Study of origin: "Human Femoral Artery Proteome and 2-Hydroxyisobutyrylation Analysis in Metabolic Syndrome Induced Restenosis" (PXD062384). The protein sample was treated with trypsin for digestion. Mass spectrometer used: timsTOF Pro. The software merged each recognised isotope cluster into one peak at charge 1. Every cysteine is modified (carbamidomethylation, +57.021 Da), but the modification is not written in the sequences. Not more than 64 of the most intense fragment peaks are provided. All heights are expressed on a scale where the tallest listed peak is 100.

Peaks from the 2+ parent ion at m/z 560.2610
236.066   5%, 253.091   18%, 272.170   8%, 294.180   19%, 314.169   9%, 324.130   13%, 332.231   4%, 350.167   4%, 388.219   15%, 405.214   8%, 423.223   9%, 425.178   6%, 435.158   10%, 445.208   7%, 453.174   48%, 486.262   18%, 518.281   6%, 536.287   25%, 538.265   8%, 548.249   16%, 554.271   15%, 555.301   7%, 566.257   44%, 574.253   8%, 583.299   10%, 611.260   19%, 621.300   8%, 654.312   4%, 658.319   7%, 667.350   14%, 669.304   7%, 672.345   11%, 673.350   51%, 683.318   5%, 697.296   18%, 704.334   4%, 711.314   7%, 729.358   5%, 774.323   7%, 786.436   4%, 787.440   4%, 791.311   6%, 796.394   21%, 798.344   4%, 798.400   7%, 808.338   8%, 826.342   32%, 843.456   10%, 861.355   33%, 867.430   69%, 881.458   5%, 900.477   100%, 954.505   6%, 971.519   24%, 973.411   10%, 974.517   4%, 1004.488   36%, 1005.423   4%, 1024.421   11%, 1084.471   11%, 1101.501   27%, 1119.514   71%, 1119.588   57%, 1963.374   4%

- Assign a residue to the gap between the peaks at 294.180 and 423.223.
  A residue mass of 129.043, that of glutamate (E), matches the observed gap of 129.043.

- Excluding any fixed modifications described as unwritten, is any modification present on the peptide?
  No modifications to list.

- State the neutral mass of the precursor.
  A neutral mass of 1118.507 Da follows from (m/z − 1.00728) × 2.

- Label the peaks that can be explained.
  253.091 [b2], 294.180 [y2], 314.169 [int(AEL)], 324.130 [b3], 405.214 [y3-H2O], 423.223 [y3], 425.178 [a4], 435.158 [b4-H2O], 453.174 [b4], 538.265 [a5], 548.249 [b5-H2O], 554.271 [y4], 566.257 [b5], 667.350 [y5], 669.304 [a6], 697.296 [b6], 796.394 [y6], 798.344 [a7], 808.338 [b7-H2O], 826.342 [b7], 867.430 [y7], 973.411 [b8], 1004.488 [y8], 1119.514 [parent]

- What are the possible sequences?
  DHAELMEFK 0.99

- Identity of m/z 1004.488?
  m/z 1004.488 represents y8, namely the last 8 residues (HAELMEFK), charge 1+.

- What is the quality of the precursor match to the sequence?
  The deviation from the calculated m/z of 560.2606 is +0.7 ppm.